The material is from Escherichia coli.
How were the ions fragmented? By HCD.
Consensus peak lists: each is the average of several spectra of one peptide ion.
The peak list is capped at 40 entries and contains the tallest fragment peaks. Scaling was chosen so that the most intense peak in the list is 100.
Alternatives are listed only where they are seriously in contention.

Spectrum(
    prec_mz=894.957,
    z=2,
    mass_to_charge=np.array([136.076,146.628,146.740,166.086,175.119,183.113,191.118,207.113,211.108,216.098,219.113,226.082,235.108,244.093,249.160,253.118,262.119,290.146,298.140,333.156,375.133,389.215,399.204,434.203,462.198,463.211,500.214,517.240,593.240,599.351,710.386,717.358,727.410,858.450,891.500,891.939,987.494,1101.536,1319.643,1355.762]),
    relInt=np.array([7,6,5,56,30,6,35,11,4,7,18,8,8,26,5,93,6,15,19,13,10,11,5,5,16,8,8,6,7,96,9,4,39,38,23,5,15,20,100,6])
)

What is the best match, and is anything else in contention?
  AAAQKAFNEMQPIVDR: 0.99

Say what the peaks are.
y(1) 175.119 | y(2) 290.146 | y(3) 389.215 | y(5) 599.351 | y(6) 727.410 | y(7) 858.450 | y(8) 987.494 | y(9) 1101.536 | y(11) 1319.643 | y(6)-NH3 710.386 | internal AF-CO 191.118 | internal NE-CO 216.098 | internal AF 219.113 | internal NE-H2O 226.082 | internal NE 244.093 | internal FN 262.119 | internal AFN 333.156 | internal NEM 375.133 | internal AFNE 462.198

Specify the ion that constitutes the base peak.
Identity of m/z 1319.643: y(11) - the last 11 residues (AFNEMQPIVDR), charge 1+.

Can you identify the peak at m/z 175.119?
That's y(1) at m/z 175.119, in other words the last residue (R), charge 1+.

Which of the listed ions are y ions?
y1, y2, y3, y5, y6, y7, y8, y9 and y11.

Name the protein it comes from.
Small ribosomal subunit protein bS20 (rpsT, P0A7U7), residues 45 to 60.